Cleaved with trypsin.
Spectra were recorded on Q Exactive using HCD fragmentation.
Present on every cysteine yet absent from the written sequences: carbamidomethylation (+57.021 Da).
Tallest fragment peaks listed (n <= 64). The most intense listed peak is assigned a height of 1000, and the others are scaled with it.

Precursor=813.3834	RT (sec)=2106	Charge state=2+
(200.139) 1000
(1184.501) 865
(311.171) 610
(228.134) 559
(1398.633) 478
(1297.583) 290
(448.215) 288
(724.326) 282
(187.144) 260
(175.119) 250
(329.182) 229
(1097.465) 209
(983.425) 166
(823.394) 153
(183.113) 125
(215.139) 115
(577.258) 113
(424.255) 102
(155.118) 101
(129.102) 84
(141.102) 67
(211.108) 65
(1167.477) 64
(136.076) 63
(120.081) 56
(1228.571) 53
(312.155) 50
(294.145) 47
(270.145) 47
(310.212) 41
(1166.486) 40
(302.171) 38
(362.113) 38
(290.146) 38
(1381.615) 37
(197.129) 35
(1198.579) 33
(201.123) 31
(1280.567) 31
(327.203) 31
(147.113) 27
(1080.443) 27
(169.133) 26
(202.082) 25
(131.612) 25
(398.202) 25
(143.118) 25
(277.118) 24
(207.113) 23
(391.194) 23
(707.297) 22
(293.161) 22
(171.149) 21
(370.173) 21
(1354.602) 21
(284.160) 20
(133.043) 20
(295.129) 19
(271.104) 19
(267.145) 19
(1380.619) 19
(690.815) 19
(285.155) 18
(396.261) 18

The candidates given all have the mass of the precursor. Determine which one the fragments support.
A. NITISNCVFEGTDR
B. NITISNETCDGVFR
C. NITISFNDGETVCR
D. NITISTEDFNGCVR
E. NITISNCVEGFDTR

Choice A (NITISNCVFEGTDR). Matches (b and y ions) = 14 for A, 8 for B, 7 for C, 7 for D and 11 for E.

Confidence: 99%
Fragment annotation:
200.139: a2
1184.501: y10
311.171: b3-H2O
228.134: b2
1398.633: y12
1297.583: y11
448.215: y4
724.326: y6
187.144: internal IT-CO
175.119: y1
329.182: b3
1097.465: y9
983.425: y8
823.394: y7
183.113: internal IS-H2O
215.139: internal IT
577.258: y5
424.255: b4-H2O
211.108: b2-NH3
1167.477: y10-NH3
120.081: imm(F)
312.155: b3-NH3
1166.486: y10-H2O
302.171: internal TIS
362.113: internal SNC
290.146: y2
1381.615: y12-NH3
197.129: internal IT-H2O
201.123: internal IS
1280.567: y11-NH3
1080.443: y9-NH3
202.082: internal SN
277.118: internal FE
391.194: y3
707.297: y6-NH3
284.160: internal TIS-H2O
133.043: imm(C(cam))
1380.619: y12-H2O
690.815: y12-H2O(2+)